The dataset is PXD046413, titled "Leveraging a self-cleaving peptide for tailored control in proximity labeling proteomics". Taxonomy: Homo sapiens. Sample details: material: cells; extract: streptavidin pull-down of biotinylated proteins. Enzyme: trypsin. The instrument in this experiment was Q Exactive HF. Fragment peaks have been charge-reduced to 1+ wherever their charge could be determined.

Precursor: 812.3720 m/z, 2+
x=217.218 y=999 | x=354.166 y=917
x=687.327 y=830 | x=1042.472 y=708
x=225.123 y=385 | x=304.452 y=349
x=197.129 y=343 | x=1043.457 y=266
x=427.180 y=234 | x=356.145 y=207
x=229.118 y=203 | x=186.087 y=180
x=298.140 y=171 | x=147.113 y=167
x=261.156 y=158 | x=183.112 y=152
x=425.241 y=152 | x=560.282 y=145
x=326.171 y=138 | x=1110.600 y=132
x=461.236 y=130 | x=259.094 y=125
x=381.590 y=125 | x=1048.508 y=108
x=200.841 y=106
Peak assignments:
147.113  y1 +K
261.156  y2 +N
461.236  y4 +AE
687.327  y6 +PE
1042.472  y9 +PEE
225.123  b2 +(pyro)-QL
354.166  b3 +E
197.129  a2
326.171  a3
229.118  EV internal
259.094  EE internal
298.140  PEA internal
356.145  EPE internal
427.180  EPEA internal
Best hit: (pyro)-QLEVEPEEPEAENK - 0.99
Theoretical neutral mass: 1622.7312 Da
Precursor mass error: -1.1 ppm
Bond coverage: 7 of 13
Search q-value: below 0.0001
Protein's organism: Homo sapiens
Precursor neutral mass: 1622.729 Da